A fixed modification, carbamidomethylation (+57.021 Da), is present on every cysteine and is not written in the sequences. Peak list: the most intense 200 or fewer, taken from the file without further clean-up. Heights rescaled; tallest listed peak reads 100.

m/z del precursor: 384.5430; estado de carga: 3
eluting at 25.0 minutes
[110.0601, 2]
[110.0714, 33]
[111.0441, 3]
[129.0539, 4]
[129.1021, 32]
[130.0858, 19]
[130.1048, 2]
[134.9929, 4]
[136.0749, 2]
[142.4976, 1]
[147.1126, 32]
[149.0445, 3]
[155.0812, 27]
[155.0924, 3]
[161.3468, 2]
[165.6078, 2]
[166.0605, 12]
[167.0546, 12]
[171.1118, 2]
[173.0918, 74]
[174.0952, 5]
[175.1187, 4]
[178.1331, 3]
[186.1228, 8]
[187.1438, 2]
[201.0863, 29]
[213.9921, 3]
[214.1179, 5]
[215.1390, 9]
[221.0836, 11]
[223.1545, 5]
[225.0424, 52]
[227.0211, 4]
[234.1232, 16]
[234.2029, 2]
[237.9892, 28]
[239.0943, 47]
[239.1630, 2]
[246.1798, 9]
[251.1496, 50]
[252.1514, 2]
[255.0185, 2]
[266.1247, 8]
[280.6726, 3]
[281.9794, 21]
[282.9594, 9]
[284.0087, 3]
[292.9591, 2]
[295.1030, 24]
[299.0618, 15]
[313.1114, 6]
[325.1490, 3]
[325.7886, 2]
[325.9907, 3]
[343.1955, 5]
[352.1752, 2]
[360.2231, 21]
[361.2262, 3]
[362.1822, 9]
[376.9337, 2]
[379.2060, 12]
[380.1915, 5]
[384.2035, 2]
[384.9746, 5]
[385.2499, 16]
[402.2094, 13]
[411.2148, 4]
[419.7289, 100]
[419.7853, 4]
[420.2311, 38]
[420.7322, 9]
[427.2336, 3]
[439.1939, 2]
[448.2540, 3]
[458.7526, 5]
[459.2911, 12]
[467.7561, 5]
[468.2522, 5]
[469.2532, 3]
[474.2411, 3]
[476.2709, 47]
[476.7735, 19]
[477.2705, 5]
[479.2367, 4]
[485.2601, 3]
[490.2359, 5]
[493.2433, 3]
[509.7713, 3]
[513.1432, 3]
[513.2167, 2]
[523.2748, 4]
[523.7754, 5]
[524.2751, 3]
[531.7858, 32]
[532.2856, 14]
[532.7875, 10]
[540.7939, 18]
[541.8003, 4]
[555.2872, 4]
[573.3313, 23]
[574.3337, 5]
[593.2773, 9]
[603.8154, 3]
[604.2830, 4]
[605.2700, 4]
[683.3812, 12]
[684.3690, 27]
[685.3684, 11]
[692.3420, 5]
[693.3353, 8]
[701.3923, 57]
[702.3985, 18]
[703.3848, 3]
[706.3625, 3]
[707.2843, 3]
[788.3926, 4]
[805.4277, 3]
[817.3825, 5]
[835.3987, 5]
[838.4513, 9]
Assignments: y1 +K 147.1126, y2 +V 246.1798, y3 +N 360.2231, y4 +V 459.2911, y5 +N 573.3313, y6 +Q 701.3923, y7 +H 838.4513, y7^2+ 419.7289, y8^2+ +L 476.2709, y9^2+ +E 540.7939, b2 +AE 201.0863, b6 693.3353, y1-H2O 129.1021, y1-NH3 130.0858, y3-NH3 343.1955, y6-NH3 684.3690, y7-NH3^2+ 411.2148, y8-NH3^2+ 467.7561, y9-H2O^2+ 531.7858, a2 173.0918, internal NV-CO 186.1228, internal NV 214.1179, internal LH-CO 223.1545, internal LH 251.1496, internal HQ 266.1247, internal ELH-H2O 362.1822, internal LHQ 379.2060, internal ELH 380.1915, internal HQNV 479.2367, Imm-H 110.0714, y1-H2O isotope 130.1048, a2 isotope 174.0952, internal LH isotope 252.1514, y3 isotope 361.2262, y7^2+ isotope 420.2311, y7^2+ 2nd isotope 420.7322, y8^2+ isotope 476.7735, y8^2+ 2nd isotope 477.2705, y9-H2O^2+ isotope 532.2856, y9-H2O^2+ 2nd isotope 532.7875, y5 isotope 574.3337, y6-NH3 isotope 685.3684, y6 isotope 702.3985
Candidate sequences:
1) AELHQNVNVK | high
Modifications: none; Molecular formula: C49H82N16O16; Monoisotopic mass: 1150.6095 Da; Precursor mass error: -2.0 ppm; Bonds covered: 9 of 9; Protein match: Vacuolar protein sorting-associated protein 35 (VPS35, Q96QK1); Location: 287-296; Taxon: Homo sapiens

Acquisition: The sample was obtained from Homo sapiens. The peptide ions were fragmented by HCD.